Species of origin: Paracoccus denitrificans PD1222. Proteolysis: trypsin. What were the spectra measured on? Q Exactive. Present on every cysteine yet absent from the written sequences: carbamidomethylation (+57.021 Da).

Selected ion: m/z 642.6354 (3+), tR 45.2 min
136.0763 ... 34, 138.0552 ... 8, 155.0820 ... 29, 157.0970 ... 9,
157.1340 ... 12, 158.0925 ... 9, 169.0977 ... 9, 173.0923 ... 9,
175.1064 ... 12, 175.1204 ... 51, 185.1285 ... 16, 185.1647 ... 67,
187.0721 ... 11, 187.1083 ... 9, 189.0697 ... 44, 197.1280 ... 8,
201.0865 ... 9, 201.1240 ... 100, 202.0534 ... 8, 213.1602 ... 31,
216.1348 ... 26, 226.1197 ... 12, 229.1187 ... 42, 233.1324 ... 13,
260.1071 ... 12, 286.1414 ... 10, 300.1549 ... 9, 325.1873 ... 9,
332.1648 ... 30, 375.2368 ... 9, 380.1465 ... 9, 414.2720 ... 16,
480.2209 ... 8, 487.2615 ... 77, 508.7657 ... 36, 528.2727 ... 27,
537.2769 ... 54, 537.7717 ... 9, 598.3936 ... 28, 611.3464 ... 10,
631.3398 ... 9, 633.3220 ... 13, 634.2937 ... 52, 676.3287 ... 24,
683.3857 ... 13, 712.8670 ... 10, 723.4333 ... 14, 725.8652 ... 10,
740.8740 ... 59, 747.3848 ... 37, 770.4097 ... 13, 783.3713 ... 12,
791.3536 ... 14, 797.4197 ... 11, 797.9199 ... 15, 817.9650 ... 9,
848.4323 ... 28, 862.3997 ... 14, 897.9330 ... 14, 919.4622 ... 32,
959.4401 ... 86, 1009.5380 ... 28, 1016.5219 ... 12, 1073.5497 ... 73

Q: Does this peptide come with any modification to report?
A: No, none to report.

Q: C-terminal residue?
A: Arginine, written R.

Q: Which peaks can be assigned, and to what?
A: 959.4401: y9 | 175.1204: y1 | 189.0697: b2 | 136.0763: Y immonium | 676.3287: y6 | 862.3997: y8 | 897.9330: y17^2 | 791.3536: y7 | 783.3713: y14^2 | 260.1071: b3 | 725.8652: y13^2 | 375.2368: y3 | 158.0925: y1-NH3 | 380.1465: int(TDY) | 480.2209: y9^2

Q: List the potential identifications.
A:
#1 MGATDYLSKPADADDVTR, confident

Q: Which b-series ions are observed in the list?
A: b2 and b3.